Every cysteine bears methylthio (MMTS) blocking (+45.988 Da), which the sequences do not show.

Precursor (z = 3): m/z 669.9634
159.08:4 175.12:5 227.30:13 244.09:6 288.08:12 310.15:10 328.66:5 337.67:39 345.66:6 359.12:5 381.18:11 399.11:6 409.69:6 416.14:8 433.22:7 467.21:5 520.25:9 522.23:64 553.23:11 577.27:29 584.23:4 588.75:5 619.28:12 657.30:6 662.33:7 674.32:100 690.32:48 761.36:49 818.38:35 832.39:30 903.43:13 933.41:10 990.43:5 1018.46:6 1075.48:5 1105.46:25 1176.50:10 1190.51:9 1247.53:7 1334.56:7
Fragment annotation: 175.12 [y1 +R], 433.22 [y4 +GSN], 520.25 [y5 +S], 577.27 [y6 +G], 674.32 [y7 +P], 337.67 [y7^2+], 761.36 [y8 +S], 381.18 [y8^2+], 832.39 [y9 +A], 903.43 [y10 +A], 1018.46 [y11 +D], 1075.48 [y12 +G], 1190.51 [y13 +N[Deamidated]], 522.23 [b4], 619.28 [b5 +P], 310.15 [b5^2+], 690.32 [b6 +A], 345.66 [b6^2+], 818.38 [b7 +Q], 409.69 [b7^2+], 933.41 [b8 +N[Deamidated]], 467.21 [b8^2+], 990.43 [b9 +G], 1105.46 [b10 +D], 553.23 [b10^2+], 1176.50 [b11 +A], 588.75 [b11^2+], 1247.53 [b12 +A], 1334.56 [b13 +S], 657.30 [y7-NH3], 328.66 [y7-H2O^2+], 662.33 [a6], 159.08 [int AS], 244.09 [int QN[Deamidated]], 288.08 [int N[Deamidated]GD], 359.12 [int N[Deamidated]GDA], 416.14 [int QN[Deamidated]GD], 584.23 [int PAQN[Deamidated]GD]
Peptide: RYSDPAQN[Deamidated]GDAASPGSGSNR, confident, 99%
Mods: deamidation on N8
Theoretical neutral mass: 2006.8678 Da
Bonds covered: 14 of 19
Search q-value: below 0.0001
Measured neutral mass: 2006.868 Da

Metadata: The material is from Arabidopsis thaliana. Conditions of this sample: strain: Col-0; material: seedlings, 7-day-old; extract: streptavidin pull-down of biotinylated proteins, on-bead trypsin digest. Protease used: trypsin. Fragment spectra were generated by HCD and measured on Orbitrap Exploris 480.